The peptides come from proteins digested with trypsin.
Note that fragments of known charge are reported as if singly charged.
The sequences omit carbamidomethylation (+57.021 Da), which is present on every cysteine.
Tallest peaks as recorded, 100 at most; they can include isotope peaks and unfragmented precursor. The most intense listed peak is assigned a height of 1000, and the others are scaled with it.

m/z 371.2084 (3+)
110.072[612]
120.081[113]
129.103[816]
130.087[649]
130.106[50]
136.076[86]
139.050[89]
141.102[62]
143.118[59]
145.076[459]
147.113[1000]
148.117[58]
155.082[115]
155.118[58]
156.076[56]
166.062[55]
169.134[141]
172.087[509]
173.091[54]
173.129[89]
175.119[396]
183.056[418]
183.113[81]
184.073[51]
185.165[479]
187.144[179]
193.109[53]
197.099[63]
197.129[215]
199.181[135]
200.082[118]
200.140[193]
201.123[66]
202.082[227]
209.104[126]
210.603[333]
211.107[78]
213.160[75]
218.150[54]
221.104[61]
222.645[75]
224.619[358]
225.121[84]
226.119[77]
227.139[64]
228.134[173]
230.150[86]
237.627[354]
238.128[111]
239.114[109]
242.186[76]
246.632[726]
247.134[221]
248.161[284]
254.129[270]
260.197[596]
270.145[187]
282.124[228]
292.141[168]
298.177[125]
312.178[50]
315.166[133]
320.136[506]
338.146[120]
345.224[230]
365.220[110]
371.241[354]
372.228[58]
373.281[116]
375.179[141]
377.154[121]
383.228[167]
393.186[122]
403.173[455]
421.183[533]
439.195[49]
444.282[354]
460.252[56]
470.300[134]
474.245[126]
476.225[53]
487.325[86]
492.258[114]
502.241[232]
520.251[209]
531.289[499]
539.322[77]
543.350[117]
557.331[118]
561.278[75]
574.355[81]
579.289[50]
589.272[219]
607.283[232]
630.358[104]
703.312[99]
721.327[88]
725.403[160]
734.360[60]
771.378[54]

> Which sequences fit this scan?
* EAHTVSNIIK - 99%

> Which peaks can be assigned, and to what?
[(110.072, "immonium H"), (129.103, "y1-H2O"), (130.087, "y1-NH3"), (130.106, "y1-H2O isotope"), (147.113, "y1"), (148.117, "y1 isotope"), (187.144, "y3^2"), (242.186, "y2-H2O"), (260.197, "y2"), (315.166, "int(SNI)"), (320.136, "b3-H2O"), (338.146, "b3"), (373.281, "y3"), (421.183, "b4-H2O"), (439.195, "b4"), (470.300, "y4-NH3"), (487.325, "y4"), (520.251, "b5-H2O"), (557.331, "y5-NH3"), (574.355, "y5"), (607.283, "b6-H2O"), (721.327, "b7-H2O")]

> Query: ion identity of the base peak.
For m/z 147.113, the assignment is y1: the last residue (K), charge 1+.